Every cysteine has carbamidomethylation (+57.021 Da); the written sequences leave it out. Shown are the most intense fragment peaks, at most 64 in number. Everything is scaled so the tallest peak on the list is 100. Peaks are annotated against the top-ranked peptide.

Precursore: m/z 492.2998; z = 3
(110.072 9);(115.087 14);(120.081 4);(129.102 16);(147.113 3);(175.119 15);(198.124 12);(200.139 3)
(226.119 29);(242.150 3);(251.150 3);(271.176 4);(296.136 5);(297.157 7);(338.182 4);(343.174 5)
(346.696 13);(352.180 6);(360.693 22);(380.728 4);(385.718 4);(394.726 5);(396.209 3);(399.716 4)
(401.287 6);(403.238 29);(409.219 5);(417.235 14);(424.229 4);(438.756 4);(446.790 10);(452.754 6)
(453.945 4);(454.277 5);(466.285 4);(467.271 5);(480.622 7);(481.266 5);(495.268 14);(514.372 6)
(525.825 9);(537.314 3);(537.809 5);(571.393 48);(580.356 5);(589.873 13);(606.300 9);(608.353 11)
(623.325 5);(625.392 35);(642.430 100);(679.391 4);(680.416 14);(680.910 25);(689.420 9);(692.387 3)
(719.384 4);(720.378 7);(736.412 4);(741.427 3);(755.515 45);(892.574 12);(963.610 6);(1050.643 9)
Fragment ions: 110.072 imm H | 175.119 y1 | 198.124 a2 | 200.139 int(AK) | 226.119 b2 | 242.150 int(LAG) | 251.150 int(HL) | 271.176 y2-17 | 296.136 int(SAH) | 297.157 b3 | 352.180 b7-17^2+ | 360.693 b7^2+ | 401.287 y3 | 409.219 int(SAHL) | 417.235 b8^2+ | 424.229 int(KSAH) | 446.790 y8^2+ | 452.754 b9^2+ | 481.266 b10^2+ | 514.372 y4 | 525.825 y10^2+ | 537.809 b11^2+ | 571.393 y5 | 589.873 y11^2+ | 625.392 y12^2+ | 642.430 y6 | 680.416 y13-18^2+ | 680.910 y13-17^2+ | 689.420 y13^2+ | 692.387 a7 | 720.378 b7 | 755.515 y7 | 892.574 y8 | 963.610 y9 | 1050.643 y10
Proposed peptide: PQAKSAHLAGLLLR [firm]
Calculated monoisotopic mass: 1473.8780 Da | Share of listed intensity explained: 72% | Bonds covered: 12 of 13 | Order not shown by the fragments: none

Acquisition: Sample conditions: run type: standard. Which fragmentation method? HCD. These are synthetic peptides, not a digest.